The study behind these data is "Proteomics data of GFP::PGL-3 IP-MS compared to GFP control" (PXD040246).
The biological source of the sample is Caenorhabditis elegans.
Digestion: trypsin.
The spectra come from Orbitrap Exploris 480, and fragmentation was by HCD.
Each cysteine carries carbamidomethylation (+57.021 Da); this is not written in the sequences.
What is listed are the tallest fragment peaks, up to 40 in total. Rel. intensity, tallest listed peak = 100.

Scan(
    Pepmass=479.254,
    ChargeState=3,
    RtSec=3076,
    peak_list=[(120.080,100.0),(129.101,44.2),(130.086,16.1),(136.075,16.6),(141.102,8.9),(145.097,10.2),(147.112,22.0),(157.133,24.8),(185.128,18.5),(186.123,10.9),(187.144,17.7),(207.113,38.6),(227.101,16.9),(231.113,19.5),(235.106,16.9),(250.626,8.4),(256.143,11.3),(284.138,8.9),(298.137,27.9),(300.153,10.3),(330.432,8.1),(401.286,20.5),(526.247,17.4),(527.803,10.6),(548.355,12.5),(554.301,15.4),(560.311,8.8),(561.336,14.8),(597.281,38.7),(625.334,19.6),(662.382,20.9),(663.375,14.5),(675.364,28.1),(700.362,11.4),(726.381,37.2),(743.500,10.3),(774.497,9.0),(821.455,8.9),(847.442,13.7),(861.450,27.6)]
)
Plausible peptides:
- LADPEALTAFM(ox)LK, probability 99%
Modified residues: oxidation on M11 | Calculated mass: 1434.7429 Da | Share of listed intensity explained: 57% | Bond coverage: 8 of 12 | Neutral mass: 1434.740 Da
Peaks accounted for: 120.080 -> imm(F), 129.101 -> y1-18, 130.086 -> y1-17, 147.112 -> y1, 157.133 -> a2, 185.128 -> b2, 227.101 -> int(PE), 298.137 -> int(PEA), 300.153 -> b3, 526.247 -> b5, 554.301 -> y4, 561.336 -> y5-64, 597.281 -> b6, 625.334 -> y5, 662.382 -> y6-64, 726.381 -> y6, 821.455 -> y7-18